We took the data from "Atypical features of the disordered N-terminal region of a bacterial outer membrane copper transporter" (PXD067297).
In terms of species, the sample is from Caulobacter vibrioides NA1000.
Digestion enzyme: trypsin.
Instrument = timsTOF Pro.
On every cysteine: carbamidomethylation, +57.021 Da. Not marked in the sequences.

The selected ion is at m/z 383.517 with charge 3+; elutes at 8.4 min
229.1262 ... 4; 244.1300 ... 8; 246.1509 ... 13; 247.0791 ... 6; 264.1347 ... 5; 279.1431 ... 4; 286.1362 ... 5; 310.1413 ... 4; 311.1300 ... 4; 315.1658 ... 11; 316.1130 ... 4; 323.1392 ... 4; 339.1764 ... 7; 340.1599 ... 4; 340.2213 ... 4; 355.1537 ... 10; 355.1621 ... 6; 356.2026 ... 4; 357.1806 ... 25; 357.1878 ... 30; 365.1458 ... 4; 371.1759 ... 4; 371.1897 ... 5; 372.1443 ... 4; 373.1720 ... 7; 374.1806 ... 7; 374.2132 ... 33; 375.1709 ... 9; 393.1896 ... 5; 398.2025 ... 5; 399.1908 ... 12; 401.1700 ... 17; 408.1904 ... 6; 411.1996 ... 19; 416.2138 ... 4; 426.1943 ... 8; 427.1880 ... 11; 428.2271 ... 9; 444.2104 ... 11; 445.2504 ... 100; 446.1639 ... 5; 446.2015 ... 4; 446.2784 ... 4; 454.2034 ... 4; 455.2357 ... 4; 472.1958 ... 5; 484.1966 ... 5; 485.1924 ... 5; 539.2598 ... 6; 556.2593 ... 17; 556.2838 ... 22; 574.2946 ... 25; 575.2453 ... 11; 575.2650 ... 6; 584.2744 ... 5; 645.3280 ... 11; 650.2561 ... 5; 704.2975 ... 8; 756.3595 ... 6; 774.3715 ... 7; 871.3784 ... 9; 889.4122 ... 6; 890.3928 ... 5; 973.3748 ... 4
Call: MKDEAEAQAR (prob. 0.99)
Modified residues: none
Molecular formula: C45H77N15O18S
Calculated monoisotopic mass: 1147.5292 Da
Intensity explained: 53%
Organism: Caulobacter vibrioides
Measured neutral mass: 1147.529 Da
Fragment ions: 374.2132 y3, 445.2504 y4, 574.2946 y5, 645.3280 y6, 774.3715 y7, 889.4122 y8, 375.1709 b3, 575.2453 b5, 704.2975 b6, 229.1262 y2-NH3, 356.2026 y3-H2O, 357.1878 y3-NH3, 428.2271 y4-NH3, 556.2838 y5-H2O, 279.1431 y5-NH3++, 756.3595 y7-H2O, 871.3784 y8-H2O, 244.1300 internal KD, 316.1130 internal DEA, 355.1621 internal KDE-H2O, 373.1720 internal KDE, 444.2104 internal KDEA